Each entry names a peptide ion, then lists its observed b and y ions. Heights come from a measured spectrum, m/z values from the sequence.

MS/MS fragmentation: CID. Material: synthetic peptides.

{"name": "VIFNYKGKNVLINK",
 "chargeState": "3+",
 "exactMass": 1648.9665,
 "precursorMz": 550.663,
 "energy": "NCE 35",
 "ions": [[719.414, 100, "y12++"], [775.956, 6, "y13++"], [645.880, 4, "y11++"], [213.160, 3, "b2"], [487.324, 2, "y4"], [532.798, 1, "b9++"], [588.859, 1, "y10++"], [700.435, 1, "y6"]]}

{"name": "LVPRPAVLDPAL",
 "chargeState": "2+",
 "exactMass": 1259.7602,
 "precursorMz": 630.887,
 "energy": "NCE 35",
 "ions": [[524.811, 100, "y10++"], [565.340, 43, "b11++"], [961.583, 38, "b9"], [529.821, 21, "b10++"], [300.192, 20, "y3"], [1048.615, 20, "y10"], [574.345, 14, "y11++"], [846.556, 13, "b8"], [415.219, 8, "y4"], [733.472, 6, "b7"], [466.314, 5, "b4"], [213.160, 4, "b2"], [528.303, 4, "y5"], [310.213, 3, "b3"], [795.461, 3, "y8"], [951.562, 3, "y9"], [203.139, 2, "y2"], [317.705, 2, "b6++"], [423.782, 2, "b8++"], [476.285, 2, "y9++"], [481.295, 2, "b9++"], [563.366, 2, "b5"], [1058.636, 2, "b10"], [1129.673, 2, "b11"]]}

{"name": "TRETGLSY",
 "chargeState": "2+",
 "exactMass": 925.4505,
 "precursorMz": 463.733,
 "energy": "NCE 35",
 "ions": [[658.352, 100, "b6"], [745.384, 89, "b7"], [269.113, 80, "y2"], [182.081, 56, "y1"], [373.196, 14, "b7++"], [488.246, 6, "b4"], [382.197, 4, "y3"], [439.219, 4, "y4"], [545.268, 4, "b5"], [258.156, 3, "b2"], [669.309, 3, "y6"], [387.199, 2, "b3"], [540.266, 2, "y5"]]}

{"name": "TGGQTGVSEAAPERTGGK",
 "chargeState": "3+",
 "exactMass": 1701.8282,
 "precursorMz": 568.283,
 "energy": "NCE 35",
 "ions": [[680.347, 100, "y14++"], [629.823, 72, "y13++"], [772.887, 66, "y16++"], [551.778, 42, "y11++"], [744.400, 33, "y7"], [801.398, 24, "y17++"], [601.294, 14, "b7"], [344.156, 12, "b4"], [372.704, 12, "y7++"], [443.741, 10, "y9++"], [445.204, 9, "b5"], [502.226, 8, "b6"], [508.262, 8, "y10++"], [408.222, 6, "y8++"], [778.869, 6, "b17++"], [671.323, 5, "b14++"], [216.098, 4, "b3"], [688.326, 3, "b8"], [259.656, 2, "y5++"], [261.156, 2, "y3"], [362.203, 2, "y4"], [518.305, 2, "y5"], [750.358, 2, "b16++"], [815.437, 2, "y8"], [817.369, 2, "b9"], [886.474, 2, "y9"], [888.406, 2, "b10"], [959.443, 2, "b11"]]}

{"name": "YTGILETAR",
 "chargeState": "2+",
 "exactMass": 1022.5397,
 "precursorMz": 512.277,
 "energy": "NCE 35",
 "ions": [[759.436, 100, "y7"], [589.330, 79, "y5"], [265.118, 33, "b2"], [476.246, 32, "y4"], [435.224, 31, "b4"], [548.308, 13, "b5"], [347.204, 10, "y3"], [702.414, 7, "y6"], [322.140, 6, "b3"], [860.484, 6, "y8"], [677.350, 4, "b6"], [246.156, 3, "y2"], [430.745, 3, "y8++"], [175.119, 2, "y1"], [380.222, 2, "y7++"], [778.398, 2, "b7"], [849.435, 1, "b8"]]}

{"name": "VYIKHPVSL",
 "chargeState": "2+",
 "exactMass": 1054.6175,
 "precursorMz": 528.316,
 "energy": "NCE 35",
 "ions": [[793.493, 100, "y7"], [419.253, 71, "b7++"], [837.498, 63, "b7"], [462.769, 56, "b8++"], [263.139, 52, "b2"], [415.255, 37, "y4"], [680.409, 35, "y6"], [219.134, 32, "y2"], [397.250, 29, "y7++"], [478.782, 29, "y8++"], [552.314, 15, "y5"], [641.377, 13, "b5"], [376.223, 10, "b3"], [369.719, 5, "b6++"], [956.556, 5, "y8"], [504.318, 4, "b4"], [738.430, 4, "b6"], [924.530, 2, "b8"], [318.202, 1, "y3"]]}

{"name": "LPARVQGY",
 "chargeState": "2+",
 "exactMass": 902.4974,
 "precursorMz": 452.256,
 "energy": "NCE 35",
 "ions": [[395.714, 100, "y7++"], [665.409, 16, "b6"], [693.368, 16, "y6"], [790.421, 13, "y7"], [239.103, 10, "y2"], [182.081, 6, "y1"], [361.719, 6, "b7++"], [537.351, 5, "b5"], [211.144, 4, "b2"], [333.208, 4, "b6++"], [722.431, 4, "b7"], [438.282, 3, "b4"], [622.331, 3, "y5"], [367.161, 2, "y3"]]}

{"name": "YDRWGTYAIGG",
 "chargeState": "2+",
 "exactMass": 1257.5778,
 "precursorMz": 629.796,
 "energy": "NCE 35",
 "ions": [[563.769, 100, "b9++"], [1013.448, 35, "b8"], [507.227, 30, "b8++"], [592.280, 29, "b10++"], [621.278, 19, "b4"], [942.410, 8, "b7"], [246.145, 6, "y3"], [1126.532, 5, "b9"], [317.182, 4, "y4"], [779.347, 4, "b6"], [435.199, 3, "b3"], [279.098, 2, "b2"], [480.245, 2, "y5"], [548.265, 2, "y10++"], [581.293, 2, "y6"], [678.299, 2, "b5"], [824.394, 2, "y8"], [980.495, 1, "y9"]]}

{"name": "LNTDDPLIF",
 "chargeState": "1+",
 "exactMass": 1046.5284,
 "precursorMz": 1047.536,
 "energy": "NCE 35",
 "ions": [[882.457, 100, "b8"], [769.373, 14, "b7"], [489.307, 10, "y4"], [559.236, 2, "b5"], [820.409, 2, "y7"], [604.334, 1, "y5"]]}

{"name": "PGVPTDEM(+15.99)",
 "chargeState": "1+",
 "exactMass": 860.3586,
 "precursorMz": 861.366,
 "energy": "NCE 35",
 "ions": [[608.223, 100, "y5"], [567.277, 33, "b6"], [696.320, 16, "b7"], [707.292, 7, "y6"], [452.250, 4, "b5"], [410.123, 2, "y3"]]}